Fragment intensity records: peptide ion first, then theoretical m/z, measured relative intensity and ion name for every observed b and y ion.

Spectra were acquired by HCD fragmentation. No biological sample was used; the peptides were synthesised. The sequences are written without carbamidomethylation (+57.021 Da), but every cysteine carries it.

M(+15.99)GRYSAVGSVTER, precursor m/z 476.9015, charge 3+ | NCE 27
175.1190=4 (y1)
252.6425=4 (y4²⁺)
296.1585=3 (y5²⁺)
304.1616=3 (y2)
306.1339=3 (b5²⁺)
324.6692=1 (y6²⁺)
341.6525=11 (b6²⁺)
374.2034=2 (y7²⁺)
391.1867=5 (b7²⁺)
405.2092=39 (y3)
419.6974=4 (b8²⁺)
463.2134=2 (b9²⁺)
504.2776=19 (y4)
591.3097=20 (y5)
611.2606=6 (b5)
641.3309=3 (y12²⁺)
648.3311=100 (y6)
682.2977=78 (b6)
747.3995=9 (y7)
781.3661=16 (b7)
838.3876=7 (b8)
925.4196=3 (b9)

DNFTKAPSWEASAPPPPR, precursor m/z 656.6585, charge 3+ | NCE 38
175.1190=8 (y1)
230.0771=28 (b2)
233.6423=14 (y4²⁺)
272.1717=5 (y2)
282.1686=24 (y5²⁺)
369.2245=20 (y3)
377.1456=7 (b3)
466.2773=39 (y4)
478.1932=5 (b4)
563.3300=100 (y5)
606.2882=3 (b5)
634.3671=8 (y6)
677.3253=10 (b6)
721.3992=16 (y7)
792.4363=12 (y8)
861.4101=5 (b8)
921.4789=2 (y9)
1047.4894=5 (b9)

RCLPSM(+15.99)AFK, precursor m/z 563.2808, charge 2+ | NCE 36
147.1128=100 (y1)
264.1416=8 (b4²⁺)
294.1812=73 (y2)
307.6576=3 (b5²⁺)
317.1390=10 (b2)
365.2183=23 (y3)
381.1753=9 (b6²⁺)
416.6938=2 (b7²⁺)
430.2231=63 (b3)
527.2759=4 (b4)
599.2858=2 (y5)
614.3079=42 (b5)
696.3385=10 (y6)
761.3433=43 (b6)
832.3804=53 (b7)
979.4488=18 (b8)

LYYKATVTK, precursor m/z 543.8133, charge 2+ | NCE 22
147.1128=20 (y1)
277.1547=80 (b2)
405.7396=60 (y7²⁺)
487.2713=60 (y8²⁺)
519.3137=20 (y5)
647.4086=20 (y6)
810.4720=100 (y7)

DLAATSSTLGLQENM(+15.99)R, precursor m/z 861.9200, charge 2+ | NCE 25
175.1190=6 (y1)
229.1183=20 (b2)
300.1554=36 (b3)
322.1544=4 (y2)
371.1925=23 (b4)
436.1973=12 (y3)
472.2402=17 (b5)
559.2722=7 (b6)
565.2399=22 (y4)
626.3035=1 (y11²⁺)
646.3043=5 (b7)
676.8274=4 (y12²⁺)
693.2985=36 (y5)
712.3459=9 (y13²⁺)
747.3519=5 (b8)
747.8645=4 (y14²⁺)
806.3825=19 (y6)
860.4360=7 (b9)
863.4040=100 (y7)
917.4575=7 (b10)
976.4880=32 (y8)
1030.5415=4 (b11)
1077.5358=23 (y9)
1158.6001=2 (b12)
1164.5677=25 (y10)
1251.5997=36 (y11)
1287.6427=2 (b13)
1352.6475=31 (y12)
1423.6846=10 (y13)
1494.7217=2 (y14)

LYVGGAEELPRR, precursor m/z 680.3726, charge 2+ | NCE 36
175.1190=61 (y1)
277.1547=100 (b2)
376.2231=4 (b3)
400.2247=2 (y6²⁺)
428.2728=20 (y3)
435.7432=2 (y7²⁺)
464.2540=7 (y8²⁺)
492.7647=23 (y9²⁺)
541.3569=24 (y4)
542.2989=68 (y10²⁺)
623.8306=47 (y11²⁺)
670.3995=14 (y5)
799.4421=7 (y6)
819.3883=3 (b8)
870.4792=4 (y7)
927.5007=34 (y8)
984.5221=62 (y9)
1083.5906=37 (y10)
1185.6262=10 (b11)

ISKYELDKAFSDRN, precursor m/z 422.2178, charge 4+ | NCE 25
289.1619=2 (y2)
319.6483=1 (y5²⁺)
404.1888=2 (y3)
419.2143=3 (y7²⁺)
476.7278=4 (y8²⁺)
491.2209=10 (y4)
495.9159=7 (y12³⁺)
524.9266=100 (y13³⁺)
533.2698=7 (y9²⁺)
597.7911=7 (y10²⁺)
621.3243=1 (b5)
638.2892=9 (y5)
679.3228=38 (y11²⁺)
709.3264=6 (y6)

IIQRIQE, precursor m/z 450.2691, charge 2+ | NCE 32
148.0604=5 (y1)
227.1754=6 (b2)
256.1712=1 (b4²⁺)
511.3351=9 (b4)
545.3042=11 (y4)
624.4191=3 (b5)
673.3628=100 (y5)
752.4777=2 (b6)
786.4468=43 (y6)

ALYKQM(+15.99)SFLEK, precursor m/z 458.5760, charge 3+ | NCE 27
147.1128=16 (y1)
185.1284=12 (b2)
276.1554=4 (y2)
389.2395=4 (y3)
513.7681=16 (y8²⁺)
536.3079=3 (y4)
595.2997=100 (y9²⁺)
604.3453=1 (b5)
623.3399=8 (y5)
651.8417=14 (y10²⁺)
751.3807=2 (b6)
770.3753=4 (y6)
898.4339=14 (y7)
1026.5288=2 (y8)

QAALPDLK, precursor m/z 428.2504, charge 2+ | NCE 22
147.1128=6 (y1)
200.1030=8 (b2)
236.6419=1 (y4²⁺)
260.1969=50 (y2)
271.1401=4 (b3)
293.1840=3 (y5²⁺)
328.7025=1 (y6²⁺)
375.2238=2 (y3)
384.2242=4 (b4)
472.2766=100 (y4)
585.3607=6 (y5)
596.3038=2 (b6)
656.3978=15 (y6)
727.4349=3 (y7)

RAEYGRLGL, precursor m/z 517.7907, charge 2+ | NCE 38
132.1019=75 (y1)
189.1234=69 (y2)
228.1455=9 (b2)
302.2074=11 (y3)
357.1881=59 (b3)
367.1906=99 (b6²⁺)
452.2434=27 (b8²⁺)
515.3300=23 (y5)
520.2514=37 (b4)
577.2729=43 (b5)
678.3933=63 (y6)
807.4359=59 (y7)
878.4730=100 (y8)

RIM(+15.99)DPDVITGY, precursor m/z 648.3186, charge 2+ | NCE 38
182.0812=59 (y1)
239.1026=41 (y2)
270.1924=1 (b2)
340.1503=12 (y3)
372.6709=3 (b6²⁺)
417.2278=5 (b3)
532.2548=49 (b4)
744.3345=100 (b6)
843.4029=59 (b7)
956.4870=11 (b8)
1057.5347=1 (b9)

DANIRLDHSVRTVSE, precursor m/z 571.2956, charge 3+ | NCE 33
148.0604=74 (y1)
187.0713=43 (b2)
235.0925=62 (y2)
285.6534=3 (b5²⁺)
301.1143=17 (b3)
334.1609=1 (y3)
399.7089=2 (b7²⁺)
414.1983=2 (b4)
457.7382=41 (y8²⁺)
468.2383=49 (b8²⁺)
511.7543=25 (b9²⁺)
515.2516=4 (y9²⁺)
561.2885=2 (b10²⁺)
570.2994=10 (b5)
571.7936=7 (y10²⁺)
591.3097=20 (y5)
639.3391=8 (b11²⁺)
649.8442=24 (y11²⁺)
683.3835=15 (b6)
689.8629=19 (b12²⁺)
690.3781=52 (y6)
706.3862=36 (y12²⁺)
739.3972=27 (b13²⁺)
763.4077=94 (y13²⁺)
777.4101=100 (y7)
782.9131=23 (b14²⁺)
798.4105=81 (b7)
798.9263=8 (y14²⁺)
914.4690=16 (y8)
935.4694=3 (b8)
1029.4960=3 (y9)
1142.5801=2 (y10)

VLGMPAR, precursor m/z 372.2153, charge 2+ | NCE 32
175.1190=20 (y1)
213.1598=10 (b2)
270.1812=8 (b3)
343.2088=22 (y3)
474.2493=7 (y4)
531.2708=100 (y5)
644.3549=29 (y6)